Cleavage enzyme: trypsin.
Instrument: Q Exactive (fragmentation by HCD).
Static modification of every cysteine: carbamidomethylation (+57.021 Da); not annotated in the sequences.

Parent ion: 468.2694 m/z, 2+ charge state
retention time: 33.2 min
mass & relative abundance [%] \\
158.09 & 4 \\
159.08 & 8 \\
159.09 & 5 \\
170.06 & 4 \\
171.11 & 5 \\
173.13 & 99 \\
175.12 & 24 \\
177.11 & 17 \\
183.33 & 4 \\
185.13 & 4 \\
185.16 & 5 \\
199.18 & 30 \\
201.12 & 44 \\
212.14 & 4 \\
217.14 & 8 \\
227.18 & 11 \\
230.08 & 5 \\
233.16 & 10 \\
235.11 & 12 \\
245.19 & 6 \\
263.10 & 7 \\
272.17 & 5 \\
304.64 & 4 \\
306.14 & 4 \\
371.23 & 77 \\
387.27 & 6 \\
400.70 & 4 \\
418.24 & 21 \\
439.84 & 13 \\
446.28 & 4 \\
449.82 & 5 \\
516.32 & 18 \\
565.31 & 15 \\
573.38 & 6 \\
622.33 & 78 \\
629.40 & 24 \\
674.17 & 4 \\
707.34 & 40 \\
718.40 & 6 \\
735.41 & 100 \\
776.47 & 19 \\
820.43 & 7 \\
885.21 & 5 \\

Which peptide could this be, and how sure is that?
SILGFGVSR, 99%

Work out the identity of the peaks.
* 158.09 = y1-NH3
* 171.11 = int. LG
* 173.13 = a2
* 175.12 = y1
* 199.18 = int. IL-CO
* 201.12 = b2
* 227.18 = int. IL
* 371.23 = b4
* 418.24 = y4
* 565.31 = y5
* 622.33 = y6
* 735.41 = y7

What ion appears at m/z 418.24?
mz=418.24; ion=y4; description=the last 4 residues (GVSR), charge 1+

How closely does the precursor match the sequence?
The calculated m/z comes out at 468.2691, for an error of +0.7 ppm.

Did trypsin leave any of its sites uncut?
None present.

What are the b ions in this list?
b2 and b4.